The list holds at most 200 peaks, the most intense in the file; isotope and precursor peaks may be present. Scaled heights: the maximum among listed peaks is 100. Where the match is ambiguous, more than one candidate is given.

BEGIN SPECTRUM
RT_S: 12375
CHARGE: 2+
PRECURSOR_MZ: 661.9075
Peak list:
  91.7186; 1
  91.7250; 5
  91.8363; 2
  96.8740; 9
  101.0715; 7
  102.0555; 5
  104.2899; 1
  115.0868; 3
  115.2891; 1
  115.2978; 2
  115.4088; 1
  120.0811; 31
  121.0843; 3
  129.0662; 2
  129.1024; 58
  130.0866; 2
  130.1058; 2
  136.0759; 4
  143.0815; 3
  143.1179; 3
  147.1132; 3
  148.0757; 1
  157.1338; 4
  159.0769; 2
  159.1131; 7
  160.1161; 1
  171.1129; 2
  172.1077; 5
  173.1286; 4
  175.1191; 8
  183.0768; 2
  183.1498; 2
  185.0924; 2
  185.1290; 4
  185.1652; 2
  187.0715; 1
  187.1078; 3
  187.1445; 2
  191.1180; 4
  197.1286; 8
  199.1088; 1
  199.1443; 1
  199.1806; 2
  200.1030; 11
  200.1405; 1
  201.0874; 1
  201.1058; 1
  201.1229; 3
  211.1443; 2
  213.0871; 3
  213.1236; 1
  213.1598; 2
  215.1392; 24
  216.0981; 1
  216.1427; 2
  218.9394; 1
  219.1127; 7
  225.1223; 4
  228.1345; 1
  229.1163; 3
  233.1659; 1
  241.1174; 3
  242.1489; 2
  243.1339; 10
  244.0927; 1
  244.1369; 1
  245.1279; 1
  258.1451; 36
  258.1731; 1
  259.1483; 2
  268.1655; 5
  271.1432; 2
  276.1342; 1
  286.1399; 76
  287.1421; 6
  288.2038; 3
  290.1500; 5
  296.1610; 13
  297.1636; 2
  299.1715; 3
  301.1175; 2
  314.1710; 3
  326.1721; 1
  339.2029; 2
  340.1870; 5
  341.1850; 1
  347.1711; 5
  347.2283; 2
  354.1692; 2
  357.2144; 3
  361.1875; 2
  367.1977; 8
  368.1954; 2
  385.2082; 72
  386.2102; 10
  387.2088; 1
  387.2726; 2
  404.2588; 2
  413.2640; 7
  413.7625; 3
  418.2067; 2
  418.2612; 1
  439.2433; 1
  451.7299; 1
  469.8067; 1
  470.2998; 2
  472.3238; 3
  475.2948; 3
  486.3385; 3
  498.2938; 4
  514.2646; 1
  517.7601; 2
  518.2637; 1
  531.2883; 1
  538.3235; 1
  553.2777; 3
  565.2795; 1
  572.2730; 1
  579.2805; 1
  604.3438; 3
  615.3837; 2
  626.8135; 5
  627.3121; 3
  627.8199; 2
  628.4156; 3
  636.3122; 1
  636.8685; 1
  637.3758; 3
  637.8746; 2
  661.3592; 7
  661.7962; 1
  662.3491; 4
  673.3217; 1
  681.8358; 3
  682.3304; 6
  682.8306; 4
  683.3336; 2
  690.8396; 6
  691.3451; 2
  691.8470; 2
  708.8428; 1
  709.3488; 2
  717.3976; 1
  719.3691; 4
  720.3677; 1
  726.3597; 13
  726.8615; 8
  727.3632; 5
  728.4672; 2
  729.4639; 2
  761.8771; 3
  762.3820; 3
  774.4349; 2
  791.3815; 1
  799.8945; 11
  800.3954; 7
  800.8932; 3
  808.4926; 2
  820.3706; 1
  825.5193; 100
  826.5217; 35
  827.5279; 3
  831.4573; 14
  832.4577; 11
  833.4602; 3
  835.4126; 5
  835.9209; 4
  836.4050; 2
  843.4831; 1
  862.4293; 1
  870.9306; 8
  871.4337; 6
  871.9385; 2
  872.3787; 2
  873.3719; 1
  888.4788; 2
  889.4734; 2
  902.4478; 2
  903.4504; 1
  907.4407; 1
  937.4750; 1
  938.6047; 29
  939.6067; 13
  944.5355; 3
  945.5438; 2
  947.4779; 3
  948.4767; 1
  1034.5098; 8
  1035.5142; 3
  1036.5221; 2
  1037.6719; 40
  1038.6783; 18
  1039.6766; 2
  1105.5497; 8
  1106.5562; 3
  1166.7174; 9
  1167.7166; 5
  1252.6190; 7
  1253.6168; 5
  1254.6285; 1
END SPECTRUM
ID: (+57.02)-VEVIPLEVVLR [0.70]; or VE(+57.02)VIPLEVVLR [0.05]
The doubt is over which residue is modified.
Measured neutral mass: 1321.800 Da
Fragment matches, taking the likeliest candidate: 102.0555 imm. E | 129.1024 a_1 | 130.1058 a_1 isotope | 175.1191 y_1 | 183.1498 internal IP-CO | 185.1652 internal VI-CO | 199.1443 internal VV | 201.1229 internal EV-CO | 211.1443 internal IP | 213.1598 internal VI | 215.1392 internal LE-CO | 216.1427 internal LE-CO isotope | 225.1223 internal LE-H2O | 229.1163 internal EV | 243.1339 internal LE | 244.1369 internal LE isotope | 258.1451 a_2 | 259.1483 a_2 isotope | 286.1399 b_2 | 287.1421 b_2 isotope | 288.2038 y_2 | 340.1870 internal PLE | 357.2144 a_3 | 367.1977 b_3-H2O | 385.2082 b_3 | 386.2102 b_3 isotope | 387.2726 y_3 | 404.2588 y_7-H2O 2+ | 413.2640 y_7 2+ | 413.7625 y_7 2+ isotope | 469.8067 y_8 2+ | 470.2998 a_4 | 486.3385 y_4 | 498.2938 b_4 | 538.3235 internal PLEVV | 615.3837 y_5 | 728.4672 y_6 | 808.4926 y_7-NH3 | 825.5193 y_7 | 826.5217 y_7 isotope | 827.5279 y_7 2nd isotope | 938.6047 y_8 | 939.6067 y_8 isotope | 1037.6719 y_9 | 1038.6783 y_9 isotope | 1039.6766 y_9 2nd isotope | 1166.7174 y_10 | 1167.7166 y_10 isotope

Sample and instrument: Sample conditions: organism: Synechococcus; treatment: cyanophage infection. The protein sample was treated with trypsin for digestion. Which instrument and fragmentation? Q Exactive and HCD.